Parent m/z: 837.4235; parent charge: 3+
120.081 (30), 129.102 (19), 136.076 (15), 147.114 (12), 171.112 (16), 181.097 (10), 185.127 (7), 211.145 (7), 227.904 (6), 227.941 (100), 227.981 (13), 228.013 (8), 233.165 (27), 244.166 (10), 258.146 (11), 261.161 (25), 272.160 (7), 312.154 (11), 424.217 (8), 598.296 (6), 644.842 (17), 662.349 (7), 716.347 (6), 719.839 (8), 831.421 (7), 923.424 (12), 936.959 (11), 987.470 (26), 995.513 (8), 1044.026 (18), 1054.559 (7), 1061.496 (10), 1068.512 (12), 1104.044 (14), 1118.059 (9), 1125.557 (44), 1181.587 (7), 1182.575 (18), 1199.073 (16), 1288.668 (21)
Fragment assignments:
147.11	y(1) +K
662.35	y(11)++
936.96	y(16)++
987.47	y(17)++ +T
1044.03	y(18)++ +L
1125.56	y(19)++ +Y
1199.07	y(20)++ +F
261.16	b(2) +LF
424.22	b(3) +Y
1068.51	b(18)++
1118.06	b(19)++ +V
1182.58	b(20)++ +E
129.10	y(1)-H2O
258.15	y(2)-H2O
233.17	a(2)
831.42	precursor-H2O+++
120.08	imm(F)
136.08	imm(Y)
Candidates, best first:
* LFYLTFATDDRREGMTAFVEK: good, 90%
Modifications: none
Elemental formula: C114H172N28O34S
Precursor mass error: +7.0 ppm
Matched intensity: 50%
Cleavages seen: 9 of 20
Measured neutral mass: 2509.249 Da

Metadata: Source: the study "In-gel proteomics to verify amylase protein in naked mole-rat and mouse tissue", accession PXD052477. The study covers Mus musculus and Heterocephalus glaber. Experimental condition: extract: in-gel tryptic digest. The proteins underwent trypsin digestion. Run on Orbitrap Exploris 480, fragmented with HCD.